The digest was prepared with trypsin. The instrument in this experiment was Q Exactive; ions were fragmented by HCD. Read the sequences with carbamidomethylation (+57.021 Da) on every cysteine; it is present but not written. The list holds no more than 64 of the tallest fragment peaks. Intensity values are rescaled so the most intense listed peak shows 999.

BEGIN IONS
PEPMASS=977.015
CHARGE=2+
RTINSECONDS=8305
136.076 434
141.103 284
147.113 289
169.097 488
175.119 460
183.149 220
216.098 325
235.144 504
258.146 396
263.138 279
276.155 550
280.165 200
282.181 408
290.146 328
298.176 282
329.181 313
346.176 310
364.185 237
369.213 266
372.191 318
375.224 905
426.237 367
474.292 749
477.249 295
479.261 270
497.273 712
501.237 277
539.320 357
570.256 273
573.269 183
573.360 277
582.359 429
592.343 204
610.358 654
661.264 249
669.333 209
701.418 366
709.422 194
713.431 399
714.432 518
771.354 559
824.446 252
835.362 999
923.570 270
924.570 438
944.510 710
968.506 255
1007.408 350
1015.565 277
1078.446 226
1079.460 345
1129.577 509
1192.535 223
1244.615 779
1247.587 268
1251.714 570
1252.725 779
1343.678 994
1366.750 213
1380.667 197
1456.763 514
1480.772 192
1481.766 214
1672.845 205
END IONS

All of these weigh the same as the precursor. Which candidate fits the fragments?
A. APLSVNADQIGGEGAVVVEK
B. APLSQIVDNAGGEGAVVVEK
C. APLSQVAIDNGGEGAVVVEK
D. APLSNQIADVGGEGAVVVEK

Option B: APLSQIVDNAGGEGAVVVEK.

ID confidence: very high, 99%
Peak assignments:
147.113	y1
276.155	y2
375.224	y3
474.292	y4
573.360	y5
701.418	y7
944.510	y10
1129.577	y12
1244.615	y13
1343.678	y14
1456.763	y15
169.097	b2
282.181	b3
369.213	b4
497.273	b5
610.358	b6
709.422	b7
824.446	b8
1380.667	b15
258.146	y2-H2O
479.261	b5-H2O
592.343	b6-H2O
141.103	a2
582.359	a6
968.506	p-NH3^2
216.098	SQ internal
280.165	PLS-H2O internal
298.176	PLS internal
329.181	LSQ internal
426.237	PLSQ internal
539.320	PLSQI internal